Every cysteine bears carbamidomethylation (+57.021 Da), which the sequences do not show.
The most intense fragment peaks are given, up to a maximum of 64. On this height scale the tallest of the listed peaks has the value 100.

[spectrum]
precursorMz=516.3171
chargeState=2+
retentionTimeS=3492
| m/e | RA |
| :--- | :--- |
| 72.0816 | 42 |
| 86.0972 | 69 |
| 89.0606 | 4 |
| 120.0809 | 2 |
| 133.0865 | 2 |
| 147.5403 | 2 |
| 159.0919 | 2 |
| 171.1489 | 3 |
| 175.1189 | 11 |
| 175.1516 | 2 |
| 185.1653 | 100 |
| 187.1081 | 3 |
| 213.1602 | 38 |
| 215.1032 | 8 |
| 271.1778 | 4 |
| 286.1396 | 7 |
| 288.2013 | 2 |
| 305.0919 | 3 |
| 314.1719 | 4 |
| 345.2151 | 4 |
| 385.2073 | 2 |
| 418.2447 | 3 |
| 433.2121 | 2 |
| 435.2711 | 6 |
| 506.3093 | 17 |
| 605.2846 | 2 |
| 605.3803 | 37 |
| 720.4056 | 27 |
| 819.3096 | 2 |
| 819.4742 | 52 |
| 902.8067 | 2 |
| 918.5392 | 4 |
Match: LVVDVAFLR 99%
Monoisotopic mass: 1030.6175 Da
Precursor error: +2.1 ppm
Explained intensity: 94%
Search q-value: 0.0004
Protein: assimilatory sulfite reductase (NADPH) (SMACR_00661, A0A8S8ZWQ2)
Taxon: Sordaria macrospora
Precursor neutral mass: 1030.620 Da
Order not shown by the fragments: none
Identified fragments: 72.08 immonium V | 86.10 immonium L/I | 120.08 immonium F | 175.12 y1 | 185.17 a2 | 187.11 int VD-CO | 213.16 b2 | 215.10 int VD | 271.18 y2-NH3 | 286.14 int DVA | 288.20 y2 | 314.17 int VVD | 385.21 int VDVA | 418.24 y3-NH3 | 433.21 int DVAF | 435.27 y3 | 506.31 y4 | 605.38 y5 | 720.41 y6 | 819.47 y7 | 918.54 y8

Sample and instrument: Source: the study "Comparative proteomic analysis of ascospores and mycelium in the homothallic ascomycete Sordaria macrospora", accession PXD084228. Derived from Sordaria macrospora. The sample: genotype: wild type; medium: SWG medium. The sample was digested using trypsin. Run on Q Exactive HF, fragmented with HCD.